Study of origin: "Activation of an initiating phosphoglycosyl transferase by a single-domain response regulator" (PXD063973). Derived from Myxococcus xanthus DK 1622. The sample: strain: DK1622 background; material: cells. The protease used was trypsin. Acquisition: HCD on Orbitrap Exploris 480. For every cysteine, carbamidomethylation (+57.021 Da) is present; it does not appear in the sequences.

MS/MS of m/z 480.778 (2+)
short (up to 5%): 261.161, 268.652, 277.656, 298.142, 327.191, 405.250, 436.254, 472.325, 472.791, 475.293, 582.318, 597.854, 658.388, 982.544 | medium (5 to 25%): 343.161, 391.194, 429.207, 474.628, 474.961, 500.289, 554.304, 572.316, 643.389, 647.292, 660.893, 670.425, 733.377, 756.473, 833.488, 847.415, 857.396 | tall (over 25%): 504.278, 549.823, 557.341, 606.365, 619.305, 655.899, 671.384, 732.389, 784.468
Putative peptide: RVQTSVLSA (near certain, 98%)
PTMs: none | Formula: C40H73N13O14 | Calculated mass: 959.5400 Da | Bonds covered: 4 of 8 | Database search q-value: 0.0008 | From protein: Conserved domain protein (MXAN_3291, Q1D783) | Species: Myxococcus xanthus | Measured neutral mass: 959.541 Da | Peptide ends: one end was not made by the enzyme | Stretches of unproven order: R1-S5
Matched peaks: 572.316: b5+, 671.384: b6+, 784.468: b7+, 436.254: b8++, 554.304: b5-H2O+, 277.656: b5-H2O++, 327.191: b6-H2O++, 643.389: a6+, 756.473: a7+